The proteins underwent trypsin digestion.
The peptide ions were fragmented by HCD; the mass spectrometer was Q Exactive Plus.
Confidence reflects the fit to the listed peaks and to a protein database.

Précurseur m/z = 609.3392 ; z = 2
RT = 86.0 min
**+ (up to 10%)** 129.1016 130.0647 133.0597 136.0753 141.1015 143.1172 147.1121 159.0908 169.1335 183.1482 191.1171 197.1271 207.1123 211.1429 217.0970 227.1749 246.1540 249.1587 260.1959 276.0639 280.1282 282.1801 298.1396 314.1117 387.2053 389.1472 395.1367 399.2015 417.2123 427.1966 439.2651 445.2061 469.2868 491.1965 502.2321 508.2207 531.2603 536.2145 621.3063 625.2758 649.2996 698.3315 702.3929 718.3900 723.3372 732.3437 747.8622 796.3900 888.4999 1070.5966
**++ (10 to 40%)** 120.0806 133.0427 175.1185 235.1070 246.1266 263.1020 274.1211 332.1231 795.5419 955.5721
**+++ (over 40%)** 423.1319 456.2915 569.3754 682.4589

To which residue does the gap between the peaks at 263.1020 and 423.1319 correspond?
Here the gap is 160.0299, a match for cysteine (C) with carbamidomethylation with its residue mass of 160.0306.

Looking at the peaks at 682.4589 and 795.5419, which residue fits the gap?
The gap equals 113.0830 and corresponds to leucine or isoleucine (L/I), which has a residue mass of 113.0841.

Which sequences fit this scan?
FDC(cam)ILLPIAR, probability 0.99

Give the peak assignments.
175.1185 y1+, 246.1540 y2+, 456.2915 y4+, 569.3754 y5+, 682.4589 y6+, 795.5419 y7+, 955.5721 y8+, 1070.5966 y9+, 263.1020 b2+, 423.1319 b3+, 536.2145 b4+, 649.2996 b5+, 439.2651 y4-NH3+, 235.1070 a2+, 395.1367 a3+, 508.2207 a4+, 621.3063 a5+, 183.1482 int LP-CO, 211.1429 int LP, 227.1749 int IL, 246.1266 int C(cam)I-CO, 274.1211 int C(cam)I, 276.0639 int DC(cam), 282.1801 int PIA, 387.2053 int C(cam)IL, 389.1472 int DC(cam)I, 502.2321 int DC(cam)IL, 120.0806 Imm-F, 133.0427 Imm-C(cam)

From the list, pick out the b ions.
b2, b3, b4 and b5.

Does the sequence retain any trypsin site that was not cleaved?
None present.